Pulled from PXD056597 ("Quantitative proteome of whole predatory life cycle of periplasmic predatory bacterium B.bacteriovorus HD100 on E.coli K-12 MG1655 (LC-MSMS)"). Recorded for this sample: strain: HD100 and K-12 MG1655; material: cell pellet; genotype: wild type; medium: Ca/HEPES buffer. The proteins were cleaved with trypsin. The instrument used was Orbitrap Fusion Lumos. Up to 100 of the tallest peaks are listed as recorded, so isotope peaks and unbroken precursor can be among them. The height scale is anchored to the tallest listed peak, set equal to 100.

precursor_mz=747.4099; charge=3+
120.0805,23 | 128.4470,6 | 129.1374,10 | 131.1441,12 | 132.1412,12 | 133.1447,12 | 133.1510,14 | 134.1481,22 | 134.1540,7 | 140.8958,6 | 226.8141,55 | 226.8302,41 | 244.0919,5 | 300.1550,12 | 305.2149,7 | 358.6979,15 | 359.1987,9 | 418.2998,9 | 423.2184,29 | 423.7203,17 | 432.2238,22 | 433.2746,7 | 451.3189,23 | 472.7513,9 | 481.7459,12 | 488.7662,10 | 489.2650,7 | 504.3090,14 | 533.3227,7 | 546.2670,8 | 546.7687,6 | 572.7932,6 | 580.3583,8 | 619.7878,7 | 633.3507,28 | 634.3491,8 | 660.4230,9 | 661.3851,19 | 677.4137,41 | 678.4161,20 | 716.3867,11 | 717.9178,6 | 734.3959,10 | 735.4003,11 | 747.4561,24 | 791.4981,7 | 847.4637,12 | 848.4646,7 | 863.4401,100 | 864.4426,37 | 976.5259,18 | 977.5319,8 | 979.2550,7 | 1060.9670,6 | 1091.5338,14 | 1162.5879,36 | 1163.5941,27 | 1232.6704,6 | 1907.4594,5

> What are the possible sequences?
[+304.2071]-LDQWDEM[+15.9949]VLLPEK[+304.2071]
Confidence: very high

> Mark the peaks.
y1 at 451.3189, y2 at 580.3583, y3 at 677.4137, b1 at 418.2998, b2 at 533.3227, b3 at 661.3851, b4 at 847.4637, b6 at 1091.5338, cleaved tag at 305.2149, tag reporter at 129.1374, tag reporter at 131.1441, tag reporter at 132.1412, tag reporter at 133.1447, tag reporter at 133.1510, tag reporter at 134.1481, tag reporter at 134.1540, y3+i at 678.4161, b4+i at 848.4646

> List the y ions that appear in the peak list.
y1, y2 and y3.

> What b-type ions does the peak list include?
b1, b2, b3, b4 and b6.

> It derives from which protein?
6-carboxy-5,6,7,8-tetrahydropterin synthase (Bd1864, Q6MLZ0), residues 65 to 77.